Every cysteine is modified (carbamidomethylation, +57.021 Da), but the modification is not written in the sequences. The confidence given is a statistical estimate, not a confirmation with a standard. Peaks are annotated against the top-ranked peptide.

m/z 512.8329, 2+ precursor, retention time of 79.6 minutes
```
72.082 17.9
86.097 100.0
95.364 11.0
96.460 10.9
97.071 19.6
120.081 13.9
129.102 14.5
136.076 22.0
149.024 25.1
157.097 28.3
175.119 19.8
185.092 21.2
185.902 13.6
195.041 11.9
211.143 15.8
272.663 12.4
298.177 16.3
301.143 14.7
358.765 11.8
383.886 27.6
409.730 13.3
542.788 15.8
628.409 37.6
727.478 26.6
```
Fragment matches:
175.119: y1 +R
628.409: y6
727.478: y7 +V
185.092: b2 +SP
298.177: b3 +L
157.097: a2
211.143: int(PL)
72.082: immonium V
86.097: immonium L/I
Possible peptides:
#1 SPLVLVAVAR (high)
Modified residues: none
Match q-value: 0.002
Source protein: Vacuolar fusion protein MON1 homolog A (MON1A, Q86VX9)
Location: 312-321
Protein's organism: Homo sapiens

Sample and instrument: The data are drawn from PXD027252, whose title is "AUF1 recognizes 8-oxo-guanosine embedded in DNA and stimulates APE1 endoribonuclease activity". The origin of the sample is Homo sapiens. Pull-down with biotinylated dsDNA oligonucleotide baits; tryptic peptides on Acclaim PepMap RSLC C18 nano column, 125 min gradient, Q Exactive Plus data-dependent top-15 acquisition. Proteolysis was carried out with trypsin. Precursors were fragmented using HCD.